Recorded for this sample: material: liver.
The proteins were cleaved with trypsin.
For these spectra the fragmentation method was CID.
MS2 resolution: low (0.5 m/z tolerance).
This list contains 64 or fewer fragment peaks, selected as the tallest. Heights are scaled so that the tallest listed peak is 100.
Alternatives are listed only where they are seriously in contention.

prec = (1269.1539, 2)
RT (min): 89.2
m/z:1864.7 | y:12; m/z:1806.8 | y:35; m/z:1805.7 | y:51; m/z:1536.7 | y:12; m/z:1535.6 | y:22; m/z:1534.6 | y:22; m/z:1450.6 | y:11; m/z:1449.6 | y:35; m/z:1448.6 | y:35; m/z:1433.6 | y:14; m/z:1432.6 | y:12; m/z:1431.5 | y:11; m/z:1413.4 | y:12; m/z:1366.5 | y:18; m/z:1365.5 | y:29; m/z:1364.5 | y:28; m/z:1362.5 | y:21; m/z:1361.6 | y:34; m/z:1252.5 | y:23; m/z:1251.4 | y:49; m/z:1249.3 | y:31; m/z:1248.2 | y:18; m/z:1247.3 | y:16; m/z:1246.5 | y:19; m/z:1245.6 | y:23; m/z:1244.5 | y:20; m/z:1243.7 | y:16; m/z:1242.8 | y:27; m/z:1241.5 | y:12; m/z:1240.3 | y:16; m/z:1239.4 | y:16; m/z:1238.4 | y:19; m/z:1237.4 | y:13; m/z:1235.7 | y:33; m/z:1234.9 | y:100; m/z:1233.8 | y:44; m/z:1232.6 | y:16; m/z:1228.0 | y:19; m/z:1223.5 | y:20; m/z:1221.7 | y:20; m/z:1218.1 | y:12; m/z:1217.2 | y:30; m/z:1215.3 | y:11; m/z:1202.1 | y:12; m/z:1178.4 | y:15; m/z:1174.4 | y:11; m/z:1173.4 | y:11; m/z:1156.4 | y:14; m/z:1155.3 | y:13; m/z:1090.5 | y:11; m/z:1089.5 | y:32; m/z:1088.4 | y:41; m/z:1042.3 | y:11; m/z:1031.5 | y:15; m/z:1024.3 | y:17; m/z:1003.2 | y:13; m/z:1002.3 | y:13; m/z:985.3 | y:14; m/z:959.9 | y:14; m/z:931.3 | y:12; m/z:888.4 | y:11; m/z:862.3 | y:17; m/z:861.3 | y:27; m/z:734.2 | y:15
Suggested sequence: EDTNTITDLGILYGGIGATVISADK
Estimated probability: 90%
Other contenders: none found
Mass error: +1.0 ppm; Precursor neutral mass: 2536.293 Da; Order taken from the database: E1-L9, G10-I11, G15-I16, G17-K25
Ion assignments: 1251.4 y13, 1088.4 y12, 1449.6 b13, 1089.5 y12 13C, 1365.5 y14 13C, 1364.5 y14, 861.3 y9, 1252.5 y13 13C, 1535.6 y16 13C, 1534.6 y16, 862.3 y9 13C, 1031.5 y11, 985.3 b9-H2O, 1156.4 b11-NH3, 1433.6 b13-NH3 13C, 1155.3 b11-H2O, 1003.2 b9, 1432.6 b13-NH3, 1431.5 b13-H2O, 1173.4 b11, 1450.6 b13 13C, 1042.3 b10-H2O